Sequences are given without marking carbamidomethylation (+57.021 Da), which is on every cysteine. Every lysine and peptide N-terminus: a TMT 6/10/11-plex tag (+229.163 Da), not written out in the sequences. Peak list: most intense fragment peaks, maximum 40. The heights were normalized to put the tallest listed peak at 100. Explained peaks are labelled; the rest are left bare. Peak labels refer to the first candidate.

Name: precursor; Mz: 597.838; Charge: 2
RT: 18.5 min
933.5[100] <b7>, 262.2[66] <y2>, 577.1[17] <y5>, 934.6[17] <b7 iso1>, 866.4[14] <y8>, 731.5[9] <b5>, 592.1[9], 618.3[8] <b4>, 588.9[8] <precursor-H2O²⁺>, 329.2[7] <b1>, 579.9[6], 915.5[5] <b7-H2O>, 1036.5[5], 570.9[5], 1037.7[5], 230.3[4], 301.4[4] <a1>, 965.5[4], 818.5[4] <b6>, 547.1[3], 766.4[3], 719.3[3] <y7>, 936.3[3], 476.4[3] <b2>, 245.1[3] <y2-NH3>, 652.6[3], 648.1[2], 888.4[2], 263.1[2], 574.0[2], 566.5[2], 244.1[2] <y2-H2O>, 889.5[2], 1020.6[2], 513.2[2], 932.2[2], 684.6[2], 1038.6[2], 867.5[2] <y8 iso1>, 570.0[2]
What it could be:
1) VFAALSDSR - 0.99
Modified residues: only the fixed ones
Chemical formula: C50[13C]4H88N13[15N]O16
Explained intensity: 79%
Cleavages seen: 6 of 8
Observed mass: 1193.661 Da
Order not fixed by the main ion series: S8-R9

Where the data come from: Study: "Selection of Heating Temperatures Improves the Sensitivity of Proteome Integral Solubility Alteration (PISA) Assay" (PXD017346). Source species: Homo sapiens. The sample: material: cell line lysate. Enzyme used for proteolysis: trypsin. Acquisition: CID on Orbitrap Fusion. MS2 resolution: low (0.5 m/z tolerance).